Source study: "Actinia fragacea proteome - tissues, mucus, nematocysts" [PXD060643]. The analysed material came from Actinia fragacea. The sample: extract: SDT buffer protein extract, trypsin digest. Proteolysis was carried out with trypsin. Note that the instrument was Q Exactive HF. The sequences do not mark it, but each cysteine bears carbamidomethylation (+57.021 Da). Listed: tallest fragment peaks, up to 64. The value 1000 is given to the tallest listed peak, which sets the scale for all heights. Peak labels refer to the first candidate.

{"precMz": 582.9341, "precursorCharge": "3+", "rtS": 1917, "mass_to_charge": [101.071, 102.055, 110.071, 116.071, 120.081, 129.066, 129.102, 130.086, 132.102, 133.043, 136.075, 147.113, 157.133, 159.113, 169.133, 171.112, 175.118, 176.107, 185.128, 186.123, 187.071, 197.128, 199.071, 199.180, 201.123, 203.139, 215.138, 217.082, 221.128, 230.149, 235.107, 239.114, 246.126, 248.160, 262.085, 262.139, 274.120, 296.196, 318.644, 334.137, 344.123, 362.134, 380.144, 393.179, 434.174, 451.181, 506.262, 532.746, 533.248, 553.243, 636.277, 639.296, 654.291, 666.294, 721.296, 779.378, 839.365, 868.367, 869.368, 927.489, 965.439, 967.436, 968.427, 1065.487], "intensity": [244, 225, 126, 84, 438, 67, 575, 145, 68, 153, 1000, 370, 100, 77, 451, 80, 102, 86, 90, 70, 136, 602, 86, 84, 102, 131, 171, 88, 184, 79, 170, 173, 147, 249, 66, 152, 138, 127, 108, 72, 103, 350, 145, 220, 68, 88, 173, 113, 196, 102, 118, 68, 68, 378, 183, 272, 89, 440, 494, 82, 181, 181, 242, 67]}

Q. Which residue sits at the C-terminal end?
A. Lysine (K)

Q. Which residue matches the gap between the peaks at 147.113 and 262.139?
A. Subtraction gives 115.026, which matches the residue mass of aspartate (D) (115.027).

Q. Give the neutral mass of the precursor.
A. 1745.780 Da [(m/z − 1.00728) × 3].

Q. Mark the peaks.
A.
* 147.113 = y1 +K
* 262.139 = y2 +D
* 393.179 = y3 +M
* 506.262 = y4 +I
* 666.294 = y5 +C
* 779.378 = y6 +I
* 965.439 = y8 +GE
* 230.149 = b2 +KT
* 553.243 = b4 +CY
* 654.291 = b5 +T
* 839.365 = b7 +QG
* 129.102 = y1-H2O
* 130.086 = y1-NH3
* 636.277 = b5-H2O
* 318.644 = b5-H2O++
* 101.071 = Q immonium
* 102.055 = E immonium
* 133.043 = C(cam) immonium
* 136.075 = Y immonium

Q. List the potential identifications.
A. KTCYTQGEICIMDK
Probability: 0.99

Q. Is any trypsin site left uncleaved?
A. The number of missed sites is 1: after K1.

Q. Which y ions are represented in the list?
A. y1, y2, y3, y4, y5, y6 and y8.

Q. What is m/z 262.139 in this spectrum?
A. The ion y2 gives the peak at m/z 262.139; it corresponds to the last 2 residues (DK), charge 1+.

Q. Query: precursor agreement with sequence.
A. Calc. m/z 582.9335, error +1.0 ppm.